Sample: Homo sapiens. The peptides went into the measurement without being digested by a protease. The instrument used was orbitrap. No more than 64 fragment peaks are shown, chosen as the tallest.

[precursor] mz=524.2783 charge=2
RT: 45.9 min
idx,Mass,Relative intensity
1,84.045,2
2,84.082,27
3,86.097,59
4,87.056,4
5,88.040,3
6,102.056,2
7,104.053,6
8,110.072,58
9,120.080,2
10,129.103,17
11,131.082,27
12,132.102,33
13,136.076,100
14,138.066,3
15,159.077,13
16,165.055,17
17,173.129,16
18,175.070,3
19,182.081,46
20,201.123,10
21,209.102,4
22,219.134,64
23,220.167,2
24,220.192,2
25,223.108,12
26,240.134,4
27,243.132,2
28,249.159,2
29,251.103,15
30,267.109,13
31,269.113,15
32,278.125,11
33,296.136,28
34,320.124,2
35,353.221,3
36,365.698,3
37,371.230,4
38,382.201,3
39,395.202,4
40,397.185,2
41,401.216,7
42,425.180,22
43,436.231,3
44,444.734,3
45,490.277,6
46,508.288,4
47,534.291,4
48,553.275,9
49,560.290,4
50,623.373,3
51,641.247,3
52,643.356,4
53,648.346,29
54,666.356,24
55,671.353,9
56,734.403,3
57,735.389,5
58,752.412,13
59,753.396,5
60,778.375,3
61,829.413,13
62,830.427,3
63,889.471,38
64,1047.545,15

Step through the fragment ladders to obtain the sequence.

A neutral mass of 1046.542 Da follows from the precursor at m/z 524.2783 with charge 2+.

y ladder (C-terminus first), start = water + proton (19.018):
y1 132.102: +113.084 = L/I
y2 219.134: +87.032 = S
y3 382.201: +163.067 = Y
y5 623.373: +241.172 = a mass that would fit K + L/I
y6 752.412: +129.039 = E
y7 889.471: +137.059 = H
What remains between the final y ion and the whole peptide (MH+)? 158.08 = a mass that would fit A + S, or G + T

With a proton (1.007) as the starting point, the b ladder from the N-terminus reads:
b2 159.077: +158.070 = a mass that would fit A + S, or G + T
b3 296.136: +137.059 = H
b4 425.180: +129.044 = E
b5 553.275: +128.095 = K
b6 666.356: +113.081 = L/I
b7 829.413: +163.057 = Y
Beyond the last b ion, up to the whole peptide (MH+, less water): 200.13 = a mass that would fit L/I + S, or T + V

These steps get as far as [158.070 Da]HEKLYSL, leaving the gaps open. Mass does not tell L from I, so L stands for either.

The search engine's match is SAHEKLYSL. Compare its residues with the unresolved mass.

The gap of 158.070 is SA, calculated 158.069.
Total: 1046.540 Da calculated, 1046.542 Da from the precursor.

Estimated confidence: confident, 99%
Assigned peaks:
- 132.10: y1 +L
- 219.13: y2 +S
- 382.20: y3 +Y
- 623.37: y5 +KL
- 752.41: y6 +E
- 889.47: y7 +H
- 159.08: b2 +SA
- 296.14: b3 +H
- 425.18: b4 +E
- 553.28: b5 +K
- 666.36: b6 +L
- 829.41: b7 +Y
- 201.12: y2-H2O
- 734.40: y6-H2O
- 735.39: y6-NH3
- 436.23: y7-H2O++
- 278.13: b3-H2O
- 648.35: b6-H2O
- 131.08: a2
- 397.19: a4
- 1047.55: p
- 209.10: AH internal
- 223.11: YS-CO internal
- 251.10: YS internal
- 267.11: HE internal
- 353.22: EKL-H2O internal
- 371.23: EKL internal
- 395.20: HEK internal
- 508.29: HEKL internal
- 534.29: EKLY internal
- 84.05: immonium E-H2O
- 84.08: immonium K-NH3
- 86.10: immonium L/I
- 102.06: immonium E
- 110.07: immonium H
- 136.08: immonium Y